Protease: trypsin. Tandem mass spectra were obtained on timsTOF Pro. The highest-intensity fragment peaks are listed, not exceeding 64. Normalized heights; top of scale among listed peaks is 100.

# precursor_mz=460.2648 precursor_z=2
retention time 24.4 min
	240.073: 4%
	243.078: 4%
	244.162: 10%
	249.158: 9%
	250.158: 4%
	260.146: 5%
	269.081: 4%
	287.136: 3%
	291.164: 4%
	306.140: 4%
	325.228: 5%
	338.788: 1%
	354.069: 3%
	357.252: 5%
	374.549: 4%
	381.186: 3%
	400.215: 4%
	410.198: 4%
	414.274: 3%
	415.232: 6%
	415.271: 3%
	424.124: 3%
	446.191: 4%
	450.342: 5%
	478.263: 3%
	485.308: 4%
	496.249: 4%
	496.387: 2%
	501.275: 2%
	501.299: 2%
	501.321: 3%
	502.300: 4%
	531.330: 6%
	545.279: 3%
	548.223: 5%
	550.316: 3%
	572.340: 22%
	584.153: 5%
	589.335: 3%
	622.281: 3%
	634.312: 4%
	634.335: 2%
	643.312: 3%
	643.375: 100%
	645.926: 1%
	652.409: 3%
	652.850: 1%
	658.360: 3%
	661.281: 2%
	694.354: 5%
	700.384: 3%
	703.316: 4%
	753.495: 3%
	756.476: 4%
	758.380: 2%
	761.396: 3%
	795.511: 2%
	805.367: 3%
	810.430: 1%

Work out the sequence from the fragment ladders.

A precursor at m/z 460.2648 with charge 2+ means a neutral mass of 918.515 Da.

y series from the C-terminal end, starting value H2O + H+ (19.018):
y2 244.162: +225.144 = possibly K + P (order not shown)
y3 357.252: +113.090 = L/I
y4 414.274: +57.022 = G
y5 501.299: +87.025 = S
y6 572.340: +71.041 = A
y7 643.375: +71.035 = A
y8 756.476: +113.101 = L/I
MH+ - last y ion: 163.05 = Y

So far the sequence reads YLAASGL[gap 225.144], with masses in place of the unread parts. L is written for L/I.

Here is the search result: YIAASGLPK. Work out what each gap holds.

225.144 Da is PK, whose residues add up to 225.148.
The whole peptide comes to 918.517 Da, against 918.515 measured.

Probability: 99%
What each peak is: y2 244.162, a2 249.158, internal-AASG 287.136, y3 357.252, y4 414.274, y5 501.299, b6-H2O 545.279, y6 572.340, y7 643.375, b7-H2O 658.360, y8 756.476